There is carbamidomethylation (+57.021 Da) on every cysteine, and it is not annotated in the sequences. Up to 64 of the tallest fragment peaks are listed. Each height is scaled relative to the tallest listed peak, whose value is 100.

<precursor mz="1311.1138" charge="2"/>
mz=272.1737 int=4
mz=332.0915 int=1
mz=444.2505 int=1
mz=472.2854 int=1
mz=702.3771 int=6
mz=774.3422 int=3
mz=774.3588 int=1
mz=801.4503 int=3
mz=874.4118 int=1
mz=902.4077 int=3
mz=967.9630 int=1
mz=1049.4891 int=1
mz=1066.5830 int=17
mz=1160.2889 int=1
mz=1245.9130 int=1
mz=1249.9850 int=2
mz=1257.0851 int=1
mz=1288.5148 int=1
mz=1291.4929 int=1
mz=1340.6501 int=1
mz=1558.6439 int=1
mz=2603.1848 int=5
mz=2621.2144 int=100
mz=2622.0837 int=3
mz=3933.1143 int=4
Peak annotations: 272.17 [y2+] | 472.29 [y4+] | 702.38 [y6+] | 801.45 [y7+] | 1066.58 [y10+] | 1340.65 [y12+] | 774.36 [b7+] | 902.41 [b8+] | 1049.49 [b9+] | 874.41 [a8+] | 2621.21 [p+]
Plausible peptides:
#1 LIDESDTQFMTNCPPAVTESIPR: strong
Modifications: only the fixed ones; Molecular formula: C111H177N29O40S2; Calculated monoisotopic mass: 2620.2149 Da; Mass error: -0.7 ppm; Intensity explained: 84%; Bond coverage: 9 of 22; Residues the ladder does not order: L1-T7, M10-T11, N12-C13, P14-A16, T18-E19, S20-I21, P22-R23

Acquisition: Digestion enzyme: trypsin. Mass spectrometer: timsTOF Pro.